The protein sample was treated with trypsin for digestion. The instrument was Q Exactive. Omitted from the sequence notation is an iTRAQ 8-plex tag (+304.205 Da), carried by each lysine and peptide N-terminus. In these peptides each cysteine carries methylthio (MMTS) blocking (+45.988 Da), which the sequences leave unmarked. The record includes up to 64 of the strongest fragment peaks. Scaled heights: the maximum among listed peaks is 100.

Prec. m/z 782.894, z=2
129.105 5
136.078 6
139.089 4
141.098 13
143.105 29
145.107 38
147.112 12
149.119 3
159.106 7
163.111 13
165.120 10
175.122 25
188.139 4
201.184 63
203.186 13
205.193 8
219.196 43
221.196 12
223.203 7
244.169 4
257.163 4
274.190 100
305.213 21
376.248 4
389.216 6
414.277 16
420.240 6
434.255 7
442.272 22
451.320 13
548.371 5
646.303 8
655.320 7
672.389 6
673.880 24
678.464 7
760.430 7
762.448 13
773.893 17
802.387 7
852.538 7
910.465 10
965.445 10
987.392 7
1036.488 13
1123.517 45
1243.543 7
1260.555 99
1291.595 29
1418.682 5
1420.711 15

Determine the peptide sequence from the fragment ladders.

The precursor ion at m/z 782.894 carries charge 2+, so its neutral mass is 1563.773 Da.

y ions: C-terminus first, starting mass water plus a proton (19.018):
y1 175.122: +156.104 = R
y2 274.190: +99.068 = V
y3 389.216: +115.026 = D
y5 655.320: +266.104 = a gap that may be E + H (this step gives no order)
y6 802.387: +147.067 = F
y7 965.445: +163.058 = Y
y8 1036.488: +71.043 = A
y9 1123.517: +87.029 = S
Last y ion to whole peptide (MH+): 441.26 = H with the terminal +304.21

The b-ion series, read from the N-terminus, with a start of 1.007 (one proton):
b1 442.272: +441.265 = H with the terminal +304.21
b? 910.465: +468.193 = an unresolved gap
b? 1291.595: +381.130 = an unresolved gap
Interval from the last b ion to the full peptide (MH+ less H2O): 255.18 = a gap that may be R + V (this step gives no order)

Together the steps give HSAYF(266.104 Da)DVR, with each open stretch written as its mass.

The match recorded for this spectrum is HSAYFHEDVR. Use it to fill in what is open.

HE weighs 266.102, for the gap of 266.104.
Peptide mass: 1563.774 Da (calculated).

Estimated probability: 0.99
Peak labels:
imm Y	136.078
y1	175.122
y2-NH3	257.163
y2	274.190
cleaved tag	305.213
y3	389.216
a1	414.277
b1	442.272
b8 2+	646.303
y5	655.320
precursor-H2O 2+	773.893
y6	802.387
b5	910.465
y7	965.445
y8	1036.488
y9	1123.517
b8	1291.595